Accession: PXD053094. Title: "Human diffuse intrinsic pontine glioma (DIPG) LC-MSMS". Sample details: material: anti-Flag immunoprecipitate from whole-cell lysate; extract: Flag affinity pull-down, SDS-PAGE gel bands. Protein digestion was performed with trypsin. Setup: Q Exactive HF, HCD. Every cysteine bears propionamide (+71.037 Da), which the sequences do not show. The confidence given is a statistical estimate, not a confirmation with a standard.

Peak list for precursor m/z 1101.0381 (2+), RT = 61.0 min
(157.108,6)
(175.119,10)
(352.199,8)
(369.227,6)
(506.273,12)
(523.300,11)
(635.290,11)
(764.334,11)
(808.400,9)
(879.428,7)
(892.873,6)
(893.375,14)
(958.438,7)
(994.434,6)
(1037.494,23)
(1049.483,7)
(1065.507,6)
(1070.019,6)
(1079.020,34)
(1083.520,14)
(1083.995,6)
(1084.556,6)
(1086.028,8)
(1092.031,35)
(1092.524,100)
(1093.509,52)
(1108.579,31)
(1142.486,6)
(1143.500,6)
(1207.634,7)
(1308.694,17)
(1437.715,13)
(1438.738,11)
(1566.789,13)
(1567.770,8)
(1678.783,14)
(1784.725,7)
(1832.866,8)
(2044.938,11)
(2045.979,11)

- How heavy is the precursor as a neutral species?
  2200.062 Da [(m/z − 1.00728) × 2].

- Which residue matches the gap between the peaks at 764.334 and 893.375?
  Taking the difference yields 129.041, in agreement with glutamate (E), residue mass 129.043.

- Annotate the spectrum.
  y1 = 175.119, y3 = 369.227, y5 = 523.300, y11^2 = 506.273, y12 = 1108.579, y13 = 1207.634, y14 = 1308.694, y15 = 1437.715, y16 = 1566.789, y19 = 2044.938, b4 = 635.290, b5 = 764.334, b6 = 893.375, b7 = 994.434, b8 = 1093.509, b15 = 1678.783, b17 = 1832.866, y1-18 = 157.108, y3-17 = 352.199, a8 = 1065.507, prec-18^2 = 1092.031, prec-17^2 = 1092.524

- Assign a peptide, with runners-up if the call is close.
  RYWEEETVPTTAGASPGPPR
Conf.: 0.99
Other contenders: none in contention

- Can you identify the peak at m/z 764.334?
  What appears at m/z 764.334 is b5, namely the first 5 residues (RYWEE), charge 1+.